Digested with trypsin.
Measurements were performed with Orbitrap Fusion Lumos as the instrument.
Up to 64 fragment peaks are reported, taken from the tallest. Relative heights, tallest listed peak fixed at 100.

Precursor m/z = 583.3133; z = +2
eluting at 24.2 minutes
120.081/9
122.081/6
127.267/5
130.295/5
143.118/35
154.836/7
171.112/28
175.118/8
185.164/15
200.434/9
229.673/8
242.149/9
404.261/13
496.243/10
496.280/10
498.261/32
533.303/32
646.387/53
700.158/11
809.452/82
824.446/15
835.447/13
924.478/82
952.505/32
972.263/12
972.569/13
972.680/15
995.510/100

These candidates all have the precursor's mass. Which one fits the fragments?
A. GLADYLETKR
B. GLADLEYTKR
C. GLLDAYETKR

A - GLADYLETKR. Number of matched b and y ions: 10 for A, 8 for B and 6 for C.

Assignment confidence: very high
Annotated peaks: a2+ at 143.118 | b2+ at 171.112 | y1+ at 175.118 | b3+ at 242.149 | y3+ at 404.261 | y8++ at 498.261 | y4+ at 533.303 | y5+ at 646.387 | y6+ at 809.452 | y7+ at 924.478 | y8+ at 995.510